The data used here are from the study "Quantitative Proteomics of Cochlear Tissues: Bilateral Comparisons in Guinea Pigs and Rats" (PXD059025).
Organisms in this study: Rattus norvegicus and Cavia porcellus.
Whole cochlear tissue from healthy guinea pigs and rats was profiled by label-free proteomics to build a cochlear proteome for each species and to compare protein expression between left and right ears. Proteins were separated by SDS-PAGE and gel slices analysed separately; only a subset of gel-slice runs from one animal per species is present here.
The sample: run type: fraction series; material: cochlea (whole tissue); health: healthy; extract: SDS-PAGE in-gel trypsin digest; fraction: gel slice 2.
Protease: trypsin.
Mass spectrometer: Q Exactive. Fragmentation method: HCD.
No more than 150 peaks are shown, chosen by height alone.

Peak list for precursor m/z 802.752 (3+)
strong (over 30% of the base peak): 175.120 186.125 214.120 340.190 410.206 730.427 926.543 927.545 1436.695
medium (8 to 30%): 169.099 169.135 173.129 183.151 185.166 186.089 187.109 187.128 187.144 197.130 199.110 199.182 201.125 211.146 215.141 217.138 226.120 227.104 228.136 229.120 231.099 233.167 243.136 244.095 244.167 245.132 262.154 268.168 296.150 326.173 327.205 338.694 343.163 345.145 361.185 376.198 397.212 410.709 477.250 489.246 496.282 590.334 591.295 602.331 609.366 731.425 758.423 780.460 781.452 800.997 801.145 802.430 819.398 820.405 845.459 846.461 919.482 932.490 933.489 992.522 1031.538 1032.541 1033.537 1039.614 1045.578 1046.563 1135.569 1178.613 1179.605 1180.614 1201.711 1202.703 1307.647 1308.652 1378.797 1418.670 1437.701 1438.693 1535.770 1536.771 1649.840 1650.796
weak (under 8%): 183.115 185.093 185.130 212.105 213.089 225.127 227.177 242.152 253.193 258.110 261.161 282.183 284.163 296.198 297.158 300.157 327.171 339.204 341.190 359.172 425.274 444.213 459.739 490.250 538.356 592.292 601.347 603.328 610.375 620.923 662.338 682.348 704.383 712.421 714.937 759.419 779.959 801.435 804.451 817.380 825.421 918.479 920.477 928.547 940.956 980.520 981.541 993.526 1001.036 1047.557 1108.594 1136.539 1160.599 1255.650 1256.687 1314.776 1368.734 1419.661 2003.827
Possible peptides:
#1 NVISLTENVEEFWDKLQGER 0.99
Calculated mass: 2405.1863 Da
Explained intensity: 33%
Bond coverage: 13 of 19
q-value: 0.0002
Protein: Integrin beta-4 (Itgb4, Q64632)
Stretches of unproven order: N1-V2, S4-N8, G18-E19
Labelled peaks: 175.120 (y1), 186.125 (a2), 187.128 (a2 isotope), 214.120 (b2), 327.205 (b3), 343.163 (ENV internal), 345.145 (TEN internal), 361.185 (y3), 397.212 (b4-NH3), 444.213 (TENV internal), 489.246 (y4), 490.250 (y4 isotope), 602.331 (y5), 712.421 (y6-H2O), 730.427 (y6), 731.425 (y6 isotope), 845.459 (y7), 846.461 (y7 isotope), 1031.538 (y8), 1032.541 (y8 isotope), 1033.537 (y8 2nd isotope), 1160.599 (y9-H2O), 1178.613 (y9), 1307.647 (y10), 1308.652 (y10 isotope), 1418.670 (y11-H2O), 1419.661 (y11-H2O isotope), 1436.695 (y11), 1437.701 (y11 isotope), 1438.693 (y11 2nd isotope), 1535.770 (y12), 1536.771 (y12 isotope)